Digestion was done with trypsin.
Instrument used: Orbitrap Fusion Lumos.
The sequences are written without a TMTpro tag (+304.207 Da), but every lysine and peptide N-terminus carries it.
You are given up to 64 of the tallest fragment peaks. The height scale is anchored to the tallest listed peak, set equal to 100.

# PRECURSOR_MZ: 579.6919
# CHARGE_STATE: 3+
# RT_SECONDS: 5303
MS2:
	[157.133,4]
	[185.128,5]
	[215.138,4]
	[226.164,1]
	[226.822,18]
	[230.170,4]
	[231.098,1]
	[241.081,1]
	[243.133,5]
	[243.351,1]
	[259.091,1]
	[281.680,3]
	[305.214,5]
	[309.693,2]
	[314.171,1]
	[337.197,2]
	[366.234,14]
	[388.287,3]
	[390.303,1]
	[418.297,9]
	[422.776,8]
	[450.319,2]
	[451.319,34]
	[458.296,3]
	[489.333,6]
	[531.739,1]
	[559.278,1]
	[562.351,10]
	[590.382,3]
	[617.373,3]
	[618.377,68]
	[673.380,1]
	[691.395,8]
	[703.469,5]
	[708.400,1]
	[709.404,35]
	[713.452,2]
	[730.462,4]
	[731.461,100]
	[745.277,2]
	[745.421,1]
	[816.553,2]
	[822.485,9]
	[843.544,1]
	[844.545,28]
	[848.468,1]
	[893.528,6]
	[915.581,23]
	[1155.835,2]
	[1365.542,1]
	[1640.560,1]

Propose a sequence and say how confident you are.
LAELLALEEK
Confidence in the match: 99%
Other contenders: none in contention

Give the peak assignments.
451.319 is y1, 226.164 is y1++, 709.404 is y3, 822.485 is y4, 893.528 is y5, 418.297 is b1, 489.333 is b2, 618.377 is b3, 731.461 is b4, 844.545 is b5, 915.581 is b6, 562.351 is y2-H2O, 281.680 is y2-H2O++, 691.395 is y3-H2O, 713.452 is b4-H2O, 390.303 is a1, 590.382 is a3, 703.469 is a4, 816.553 is a5, 157.133 is internal LA-CO, 185.128 is internal LA, 215.138 is internal EL-CO, 231.098 is internal EE-CO, 241.081 is internal EE-H2O, 243.133 is internal EL, 259.091 is internal EE, 314.171 is internal AEL, 305.214 is tag ion